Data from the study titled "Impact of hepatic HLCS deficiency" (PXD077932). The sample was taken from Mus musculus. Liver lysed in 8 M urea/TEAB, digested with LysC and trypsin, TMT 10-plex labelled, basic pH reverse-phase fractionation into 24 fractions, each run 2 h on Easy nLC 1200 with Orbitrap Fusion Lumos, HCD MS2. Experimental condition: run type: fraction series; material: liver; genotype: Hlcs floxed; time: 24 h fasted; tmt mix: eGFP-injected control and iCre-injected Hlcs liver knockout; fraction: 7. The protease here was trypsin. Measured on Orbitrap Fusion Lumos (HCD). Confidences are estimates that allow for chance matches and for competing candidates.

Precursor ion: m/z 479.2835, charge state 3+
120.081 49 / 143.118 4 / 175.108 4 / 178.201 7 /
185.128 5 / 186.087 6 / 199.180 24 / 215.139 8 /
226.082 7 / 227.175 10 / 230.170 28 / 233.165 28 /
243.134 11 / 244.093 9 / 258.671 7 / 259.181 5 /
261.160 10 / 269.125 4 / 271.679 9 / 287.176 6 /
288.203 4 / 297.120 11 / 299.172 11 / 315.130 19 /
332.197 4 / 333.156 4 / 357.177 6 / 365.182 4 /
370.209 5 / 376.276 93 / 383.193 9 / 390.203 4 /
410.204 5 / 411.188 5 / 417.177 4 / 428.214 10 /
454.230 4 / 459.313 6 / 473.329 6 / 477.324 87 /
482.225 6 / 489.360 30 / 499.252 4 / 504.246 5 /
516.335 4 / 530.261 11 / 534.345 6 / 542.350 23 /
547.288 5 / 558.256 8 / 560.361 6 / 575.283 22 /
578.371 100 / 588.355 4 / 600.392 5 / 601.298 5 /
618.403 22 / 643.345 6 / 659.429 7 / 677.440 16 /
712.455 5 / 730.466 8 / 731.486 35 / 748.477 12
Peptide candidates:
- FLENALAVTTK(+229.16) (confidence 0.99)
Formula: C63[13C]4H111N14[15N]O19 | Precursor mass error: +0.1 ppm | Explained intensity: 67% | Source protein: Clustered mitochondria protein homolog (Cluh, Q5SW19) | Species: Mus musculus | Precursor neutral mass: 1434.829 Da | Order not fixed by the main ion series: F1-L2
Peak labels: 578.37 is y3 | 376.28 is y1 | 477.32 is y2 | 120.08 is immonium F | 230.17 is tag ion | 233.17 is a2 | 575.28 is b5 | 315.13 is internal ENA | 677.44 is y4 | 748.48 is y5 | 243.13 is internal LE | 299.17 is internal NAL | 297.12 is internal ENA-H2O | 261.16 is b2 | 428.21 is internal LENA | 244.09 is internal EN | 215.14 is internal LE-CO | 730.47 is y5-H2O | 558.26 is b5-NH3 | 226.08 is internal EN-H2O | 659.43 is y4-H2O | 459.31 is y2-H2O | 357.18 is internal LEN | 560.36 is y3-H2O | 186.09 is internal NA | 504.25 is b4 | 547.29 is a5 | 370.21 is internal NALA | 185.13 is internal AL | 390.20 is b3